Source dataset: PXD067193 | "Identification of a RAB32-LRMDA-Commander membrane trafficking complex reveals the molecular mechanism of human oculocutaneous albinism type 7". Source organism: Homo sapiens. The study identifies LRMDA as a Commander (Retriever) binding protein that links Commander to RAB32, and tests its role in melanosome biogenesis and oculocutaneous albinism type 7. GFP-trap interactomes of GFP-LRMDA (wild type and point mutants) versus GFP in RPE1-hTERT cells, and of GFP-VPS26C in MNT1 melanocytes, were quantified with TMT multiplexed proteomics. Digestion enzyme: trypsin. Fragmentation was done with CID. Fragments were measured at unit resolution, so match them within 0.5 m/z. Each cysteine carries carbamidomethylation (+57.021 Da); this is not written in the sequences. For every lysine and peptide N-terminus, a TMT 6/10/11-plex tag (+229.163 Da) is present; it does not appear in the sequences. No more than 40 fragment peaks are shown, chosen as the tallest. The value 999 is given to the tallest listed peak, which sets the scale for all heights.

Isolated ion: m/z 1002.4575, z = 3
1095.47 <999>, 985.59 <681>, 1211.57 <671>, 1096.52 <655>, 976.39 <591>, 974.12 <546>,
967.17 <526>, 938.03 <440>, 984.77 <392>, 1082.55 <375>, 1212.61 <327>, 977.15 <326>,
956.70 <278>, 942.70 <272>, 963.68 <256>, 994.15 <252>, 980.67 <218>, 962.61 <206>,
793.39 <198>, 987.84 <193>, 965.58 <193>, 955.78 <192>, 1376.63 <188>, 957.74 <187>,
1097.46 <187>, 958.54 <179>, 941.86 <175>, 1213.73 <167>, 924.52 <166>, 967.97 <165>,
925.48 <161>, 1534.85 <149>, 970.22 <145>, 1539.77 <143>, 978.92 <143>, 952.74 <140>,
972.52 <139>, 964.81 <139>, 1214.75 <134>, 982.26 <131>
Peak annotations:
1095.47 → y10
1376.63 → y13 +SGH
1539.77 → y14 +Y
962.61 → y18++
793.39 → b7
924.52 → b8 +M
1082.55 → b10 +AS
955.78 → b18++
1096.52 → y10 M+1
Proposed sequence: AAGSYGGMASPMGVYSGHPEQYSAGMGR
Confidence: 90%
Alternatives: none found
Elemental formula: C125[13C]4H194N35[15N]O41S3
Precursor error: +1.3 ppm
Observed mass: 3004.351 Da
Order taken from the database: A1-G7, A9-S10, P11-V14, S16-H18, P19-R28